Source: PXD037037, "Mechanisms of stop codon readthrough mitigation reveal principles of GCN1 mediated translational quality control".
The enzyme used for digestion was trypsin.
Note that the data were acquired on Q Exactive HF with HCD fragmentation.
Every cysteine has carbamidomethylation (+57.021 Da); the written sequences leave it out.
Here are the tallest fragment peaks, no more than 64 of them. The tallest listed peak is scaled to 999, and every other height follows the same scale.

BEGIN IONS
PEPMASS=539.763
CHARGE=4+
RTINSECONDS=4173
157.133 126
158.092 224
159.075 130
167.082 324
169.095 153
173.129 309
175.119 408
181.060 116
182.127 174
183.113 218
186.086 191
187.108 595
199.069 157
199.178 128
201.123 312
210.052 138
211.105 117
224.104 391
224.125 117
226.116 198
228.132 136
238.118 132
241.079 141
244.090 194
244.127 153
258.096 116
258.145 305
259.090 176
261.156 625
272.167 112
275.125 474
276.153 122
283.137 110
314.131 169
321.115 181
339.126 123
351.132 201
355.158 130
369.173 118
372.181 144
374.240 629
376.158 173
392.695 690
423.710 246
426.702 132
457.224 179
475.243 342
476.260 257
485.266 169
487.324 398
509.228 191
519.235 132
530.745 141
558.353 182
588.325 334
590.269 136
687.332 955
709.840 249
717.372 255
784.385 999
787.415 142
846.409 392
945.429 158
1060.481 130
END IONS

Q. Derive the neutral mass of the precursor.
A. Evaluating 4 × (m/z − 1.00728) gives 2155.023 Da.

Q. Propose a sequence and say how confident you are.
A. HHSLIEEVDGPSAPPANEEK, very high

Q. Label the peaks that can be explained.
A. 258.145 (y2-H2O); 275.125 (b2); 276.153 (y2); 283.137 (internal-PAN); 392.695 (y7++); 423.710 (b7++); 457.224 (b4-H2O); 475.243 (b4); 519.235 (y4); 588.325 (b5); 590.269 (y5); 687.332 (y6); 717.372 (b6); 784.385 (y7); 846.409 (b7)

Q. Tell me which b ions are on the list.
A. b2, b4, b5, b6 and b7.

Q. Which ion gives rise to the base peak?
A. You are looking at y7 at m/z 784.385, which corresponds to the last 7 residues (PPANEEK), charge 1+.

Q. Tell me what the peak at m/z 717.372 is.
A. The ion observed at m/z 717.372 is b6. It represents the first 6 residues (HHSLIE), charge 1+.

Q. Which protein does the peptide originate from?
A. Innexin-2 (inx-2, Q9U3K5, Caenorhabditis elegans), residues 397 to 416.